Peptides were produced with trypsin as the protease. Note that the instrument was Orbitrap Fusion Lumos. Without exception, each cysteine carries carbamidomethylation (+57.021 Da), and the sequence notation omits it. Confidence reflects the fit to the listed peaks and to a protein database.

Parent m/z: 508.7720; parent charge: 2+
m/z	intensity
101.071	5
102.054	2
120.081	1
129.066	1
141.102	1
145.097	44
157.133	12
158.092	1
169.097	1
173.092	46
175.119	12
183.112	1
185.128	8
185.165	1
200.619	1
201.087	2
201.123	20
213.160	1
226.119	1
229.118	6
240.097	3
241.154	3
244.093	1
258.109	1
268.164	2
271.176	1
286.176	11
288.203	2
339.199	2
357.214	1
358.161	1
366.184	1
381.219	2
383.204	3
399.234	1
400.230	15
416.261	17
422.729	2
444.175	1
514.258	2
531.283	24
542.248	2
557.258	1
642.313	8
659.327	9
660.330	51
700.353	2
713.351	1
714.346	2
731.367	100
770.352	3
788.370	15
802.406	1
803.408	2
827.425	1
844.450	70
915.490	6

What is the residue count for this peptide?
The peptide is 9 residues long.

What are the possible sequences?
TALAEDQLR (prob. 0.99)

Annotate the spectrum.
Q immonium at 101.071, E immonium at 102.054, a2+ at 145.097, int. AL-CO at 157.133, y1-NH3+ at 158.092, b2+ at 173.092, y1+ at 175.119, int. AL at 185.128, int. AE at 201.087, int. DQ at 244.093, b3-H2O+ at 268.164, y2-NH3+ at 271.176, b3+ at 286.176, y2+ at 288.203, b4-H2O+ at 339.199, b4+ at 357.214, y6++ at 366.184, y3-NH3+ at 399.234, y3+ at 416.261, y7++ at 422.729, int. AEDQ at 444.175, y4-NH3+ at 514.258, y4+ at 531.283, y5-H2O+ at 642.313, y5+ at 660.330, y6-H2O+ at 713.351, y6-NH3+ at 714.346, y6+ at 731.367, y7-NH3+ at 827.425, y7+ at 844.450, y8+ at 915.490

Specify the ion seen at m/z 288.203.
The ion at m/z 288.203 is y2+, corresponding to the last 2 residues (LR), charge 1+.

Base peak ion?
The peak at m/z 731.367 is assigned to y6+, which represents the last 6 residues (AEDQLR), charge 1+.

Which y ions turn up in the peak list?
y1, y2, y3, y4, y5, y6, y7 and y8.